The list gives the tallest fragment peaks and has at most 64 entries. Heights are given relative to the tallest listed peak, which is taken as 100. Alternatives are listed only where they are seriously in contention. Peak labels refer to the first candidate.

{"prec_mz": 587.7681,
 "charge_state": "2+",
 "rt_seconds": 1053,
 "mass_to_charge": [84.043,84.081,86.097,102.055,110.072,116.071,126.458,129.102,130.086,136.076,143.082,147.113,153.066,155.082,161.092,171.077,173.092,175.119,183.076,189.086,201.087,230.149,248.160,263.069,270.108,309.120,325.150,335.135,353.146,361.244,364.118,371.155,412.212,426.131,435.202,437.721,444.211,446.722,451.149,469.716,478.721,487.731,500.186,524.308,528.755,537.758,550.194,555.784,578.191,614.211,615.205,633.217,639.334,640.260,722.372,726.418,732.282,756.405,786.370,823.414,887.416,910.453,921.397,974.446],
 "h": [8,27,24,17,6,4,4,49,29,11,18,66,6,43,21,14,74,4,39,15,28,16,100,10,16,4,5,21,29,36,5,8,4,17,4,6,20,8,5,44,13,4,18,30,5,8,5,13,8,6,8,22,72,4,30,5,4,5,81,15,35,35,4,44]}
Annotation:
y(1)+ 147.113
y(2)+ 248.160
y(3)+ 361.244
y(4)+ 524.308
y(5)+ 639.334
y(6)+ 786.370
y(7)+ 887.416
y(7)++ 444.211
y(8)+ 974.446
y(8)++ 487.731
b(2)+ 201.087
y(1)-H2O+ 129.102
y(1)-NH3+ 130.086
y(2)-H2O+ 230.149
y(6)-CH4SO+ 722.372
y(7)-CH4SO+ 823.414
y(7)-CH4SO++ 412.212
y(8)-CH4SO+ 910.453
y(8)-H2O++ 478.721
b(2)-H2O+ 183.076
b(3)-H2O+ 270.108
b(4)-H2O+ 371.155
b(6)-H2O+ 633.217
a(1)+ 102.055
a(2)+ 173.092
ST-CO internal 161.092
ST-H2O internal 171.077
ST internal 189.086
M(+15.99)D internal 263.069
TM(+15.99)D internal 364.118
M(+15.99)DY internal 426.131
STM(+15.99)D internal 451.149
K-NH3 immonium 84.081
L/I immonium 86.097
Y immonium 136.076
Possible peptides:
1) EASTM(+15.99)DYITK (very high)
Calculated mass: 1173.5224 Da
Matched intensity: 77%
Bond coverage: 8 of 9
Organism: Sordaria macrospora
Precursor neutral mass: 1173.522 Da
Order not shown by the fragments: E1-A2

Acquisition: Taxon: Sordaria macrospora. Recorded for this sample: strain: R19027 (wild type); genotype: wild type; genome: PRJNA391581; material: mycelium; time: 7 days; medium: BMM liquid medium; method: trypsin digestion, pH 8. Protease for the digest: trypsin.